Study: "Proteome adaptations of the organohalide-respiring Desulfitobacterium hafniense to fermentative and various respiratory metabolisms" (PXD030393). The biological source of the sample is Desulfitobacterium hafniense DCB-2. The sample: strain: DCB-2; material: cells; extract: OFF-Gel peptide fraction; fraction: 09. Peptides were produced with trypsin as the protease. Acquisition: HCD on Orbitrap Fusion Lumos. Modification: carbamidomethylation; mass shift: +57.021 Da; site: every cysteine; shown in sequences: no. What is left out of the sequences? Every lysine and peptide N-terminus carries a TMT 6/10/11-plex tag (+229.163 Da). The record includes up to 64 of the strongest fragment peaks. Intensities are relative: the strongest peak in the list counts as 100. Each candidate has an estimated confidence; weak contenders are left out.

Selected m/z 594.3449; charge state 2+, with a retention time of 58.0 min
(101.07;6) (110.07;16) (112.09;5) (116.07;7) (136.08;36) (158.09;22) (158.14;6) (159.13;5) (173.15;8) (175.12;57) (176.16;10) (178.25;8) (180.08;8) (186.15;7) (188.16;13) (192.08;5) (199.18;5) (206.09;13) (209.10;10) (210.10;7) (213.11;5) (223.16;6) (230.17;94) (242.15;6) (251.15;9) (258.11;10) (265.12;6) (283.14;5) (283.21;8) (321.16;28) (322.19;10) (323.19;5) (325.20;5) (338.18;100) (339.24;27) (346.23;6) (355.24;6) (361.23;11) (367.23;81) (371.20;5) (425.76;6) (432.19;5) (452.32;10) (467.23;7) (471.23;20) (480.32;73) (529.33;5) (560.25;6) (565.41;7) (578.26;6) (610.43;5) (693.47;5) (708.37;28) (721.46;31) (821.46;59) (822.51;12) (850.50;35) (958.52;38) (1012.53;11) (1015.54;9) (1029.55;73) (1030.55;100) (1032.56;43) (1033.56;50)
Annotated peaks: 338.18: y2 | 230.17: whole tag | 367.23: b1 | 480.32: b2 | 821.46: y6 | 175.12: y1 | 136.08: immonium Y | 850.50: b5 | 721.46: b4 | 708.37: y5 | 321.16: y2-NH3 | 339.24: a1 | 158.09: y1-NH3 | 110.07: immonium H | 822.51: a5 | 361.23: b4++ | 452.32: a2 | 258.11: internal-QE | 467.23: y3 | 565.41: a3 | 242.15: internal-IQ | 101.07: immonium Q | 425.76: b5++ | 578.26: y4-NH3 | 355.24: internal-LIQ | 112.09: immonium R-NH3 | 371.20: internal-IQE | 693.47: a4
Putative peptide: HLIQEYR
Match confidence: near certain, 98%
Elemental formula: C51[13C]4H87N14[15N]O14 | Error: +7.7 ppm | Bond coverage: 5 of 6 | From protein: Uracil-DNA glycosylase (ung, B8FSV8) | Location: 27-33 | Taxon: Desulfitobacterium hafniense | Observed mass: 1186.675 Da | Order taken from the database: I3-Q4